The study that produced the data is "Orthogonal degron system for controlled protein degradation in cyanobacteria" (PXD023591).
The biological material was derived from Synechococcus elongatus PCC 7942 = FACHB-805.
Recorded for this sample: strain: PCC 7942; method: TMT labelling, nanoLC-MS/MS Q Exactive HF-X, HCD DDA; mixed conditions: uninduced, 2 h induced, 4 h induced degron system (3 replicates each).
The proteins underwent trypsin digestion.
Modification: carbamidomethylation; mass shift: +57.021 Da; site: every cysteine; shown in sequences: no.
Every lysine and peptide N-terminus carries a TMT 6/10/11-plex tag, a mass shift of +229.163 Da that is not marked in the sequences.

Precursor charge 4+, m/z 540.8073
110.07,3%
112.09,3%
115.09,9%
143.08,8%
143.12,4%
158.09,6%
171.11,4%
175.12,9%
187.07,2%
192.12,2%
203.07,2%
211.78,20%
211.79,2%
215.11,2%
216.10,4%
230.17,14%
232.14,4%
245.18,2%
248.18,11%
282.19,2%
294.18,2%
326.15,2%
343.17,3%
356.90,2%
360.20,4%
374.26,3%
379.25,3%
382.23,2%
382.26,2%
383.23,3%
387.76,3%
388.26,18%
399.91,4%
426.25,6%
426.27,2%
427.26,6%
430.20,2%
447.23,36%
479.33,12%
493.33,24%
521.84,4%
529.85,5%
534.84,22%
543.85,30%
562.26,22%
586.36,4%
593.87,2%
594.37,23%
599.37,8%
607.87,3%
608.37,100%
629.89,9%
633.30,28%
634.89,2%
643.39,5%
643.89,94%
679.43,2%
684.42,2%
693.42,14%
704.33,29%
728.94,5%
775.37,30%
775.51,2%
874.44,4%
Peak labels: 112.09 (immonium R-NH3); 115.09 (AA-CO internal); 143.08 (AA internal); 143.12 (AV-CO internal); 158.09 (y1-NH3); 171.11 (AV internal); 175.12 (y1); 187.07 (AD internal); 203.07 (DS internal); 215.11 (y2-NH3); 216.10 (SQ internal); 230.17 (cleaved tag); 232.14 (y2); 343.17 (y3-NH3); 360.20 (y3); 379.25 (b3-H2O++); 388.26 (b3++); 430.20 (y4-NH3); 447.23 (y4); 493.33 (b5++); 534.84 (b6-H2O++); 543.85 (b6++); 562.26 (y5); 599.37 (b7-H2O++); 608.37 (b7++); 633.30 (y6); 634.89 (b8-H2O++); 643.89 (b8++); 684.42 (b9-H2O++); 693.42 (b9++); 704.33 (y7); 728.94 (b10++); 775.37 (y8); 775.51 (b3); 874.44 (y9)
Best hit: SKTPLTEAVAAADSQGR
Confidence: near certain, 99%
Also possible: nothing close
Calculated mass: 2159.1952 Da
Precursor mass error: +2.3 ppm
Intensity explained: 79%
Bonds covered: 13 of 16
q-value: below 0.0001
Neutral mass: 2159.200 Da
Order not shown by the fragments: S1-T3, P4-L5